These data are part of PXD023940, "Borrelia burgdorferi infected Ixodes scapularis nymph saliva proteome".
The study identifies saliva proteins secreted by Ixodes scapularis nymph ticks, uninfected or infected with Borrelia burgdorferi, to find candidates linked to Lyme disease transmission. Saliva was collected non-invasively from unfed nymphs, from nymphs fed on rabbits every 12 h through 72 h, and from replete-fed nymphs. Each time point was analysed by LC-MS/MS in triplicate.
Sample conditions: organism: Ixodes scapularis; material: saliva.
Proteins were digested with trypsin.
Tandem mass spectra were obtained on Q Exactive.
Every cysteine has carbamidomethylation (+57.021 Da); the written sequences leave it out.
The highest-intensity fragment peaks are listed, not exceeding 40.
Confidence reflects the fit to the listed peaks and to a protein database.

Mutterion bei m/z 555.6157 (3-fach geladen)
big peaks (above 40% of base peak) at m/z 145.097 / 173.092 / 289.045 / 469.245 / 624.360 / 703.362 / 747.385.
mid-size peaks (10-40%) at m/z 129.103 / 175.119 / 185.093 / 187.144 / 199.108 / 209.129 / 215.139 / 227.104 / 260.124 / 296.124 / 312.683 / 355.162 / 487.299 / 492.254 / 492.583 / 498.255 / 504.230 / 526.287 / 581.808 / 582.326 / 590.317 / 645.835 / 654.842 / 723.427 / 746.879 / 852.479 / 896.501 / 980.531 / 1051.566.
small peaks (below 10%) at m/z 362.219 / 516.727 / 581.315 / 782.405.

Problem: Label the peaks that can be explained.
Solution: y1 = 175.12, y4 = 487.30, y5 = 624.36, y5++ = 312.68, y6 = 723.43, y6++ = 362.22, y7 = 852.48, y8 = 980.53, y9 = 1051.57, y9++ = 526.29, y10++ = 590.32, y11++ = 654.84, y12++ = 703.36, y12+++ = 469.25, y13++ = 746.88, y13+++ = 498.26, y14++ = 782.41, b2 = 173.09, b3 = 260.12, y10-H2O++ = 581.32, y10-NH3++ = 581.81, y11-H2O++ = 645.84, a2 = 145.10, internal-SP = 185.09, internal-PE-CO = 199.11, internal-PE = 227.10, internal-PEQ = 355.16, y13++ isotope = 747.39

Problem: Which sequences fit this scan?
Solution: TASPEQAQEVHAQLR [99%]